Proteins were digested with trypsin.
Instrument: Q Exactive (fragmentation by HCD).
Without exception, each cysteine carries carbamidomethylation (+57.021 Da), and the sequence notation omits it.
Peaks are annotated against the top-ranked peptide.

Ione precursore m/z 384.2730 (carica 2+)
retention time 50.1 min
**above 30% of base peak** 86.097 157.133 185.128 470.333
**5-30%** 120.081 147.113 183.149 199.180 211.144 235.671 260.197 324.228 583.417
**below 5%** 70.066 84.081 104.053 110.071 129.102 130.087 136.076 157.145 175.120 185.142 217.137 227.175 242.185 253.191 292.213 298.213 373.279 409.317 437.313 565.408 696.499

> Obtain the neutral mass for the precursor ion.
Neutral mass: 766.531 Da; formula: (m/z − 1.00728) × 2.

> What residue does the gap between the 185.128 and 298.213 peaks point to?
Here the gap is 113.085, a match for leucine or isoleucine (L/I) with its residue mass of 113.084.

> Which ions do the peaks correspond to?
147.113: y1
260.197: y2
373.279: y3
470.333: y4
235.671: y4^2
583.417: y5
292.213: y5^2
696.499: y6
185.128: b2
298.213: b3
129.102: y1-H2O
130.087: y1-NH3
242.185: y2-H2O
157.133: a2
183.149: int LP-CO
199.180: int LL-CO
211.144: int LP
227.175: int LL
324.228: int LLP
437.313: int LLPL
70.066: imm P
84.081: imm K-NH3
86.097: imm L/I

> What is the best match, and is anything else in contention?
ALLPLLK (0.98)

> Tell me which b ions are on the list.
b2 and b3.

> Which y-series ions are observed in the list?
y1, y2, y3, y4, y5 and y6.

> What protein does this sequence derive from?
C-factor (PSYICH_LOCUS8435, A0A9P0CYM2), residues 124 to 130; number of other genes with the same peptide: 1.